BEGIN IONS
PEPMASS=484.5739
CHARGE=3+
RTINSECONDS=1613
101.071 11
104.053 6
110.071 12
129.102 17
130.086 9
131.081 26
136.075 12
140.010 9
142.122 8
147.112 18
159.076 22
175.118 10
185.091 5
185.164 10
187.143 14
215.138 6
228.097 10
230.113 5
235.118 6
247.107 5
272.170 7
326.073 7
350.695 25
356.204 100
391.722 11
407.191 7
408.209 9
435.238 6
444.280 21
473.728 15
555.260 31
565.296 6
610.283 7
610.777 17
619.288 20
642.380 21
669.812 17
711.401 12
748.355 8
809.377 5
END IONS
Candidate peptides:
1. LTQYMDSQGRPR (99%)
Monoisotopic mass: 1450.6987 Da
Precursor mass error: +0.8 ppm
From protein: calcium/calmodulin-dependent protein kinase (camk2g2, A0A671XRV2)
Protein positions: 542-553
Taxon: Sparus aurata
Neutral mass: 1450.700 Da
Fragment assignments: 555.260 (y9(2+)), 350.695 (y6(2+)), 619.288 (y10(2+)), 610.777 (y10-NH3(2+)), 669.812 (y11(2+)), 473.728 (y8(2+)), 187.143 (a2), 136.075 (Y immonium), 101.071 (Q immonium), 175.118 (y1), 408.209 (y7(2+)), 610.283 (y10-H2O(2+)), 272.170 (y2), 215.138 (b2), 104.053 (M immonium)

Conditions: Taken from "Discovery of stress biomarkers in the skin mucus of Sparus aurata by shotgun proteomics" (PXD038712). Biological source: Sparus aurata. Conditions of this sample: material: skin mucus; treatment: hypoxia. Digested with trypsin. The peptides were measured on Q Exactive.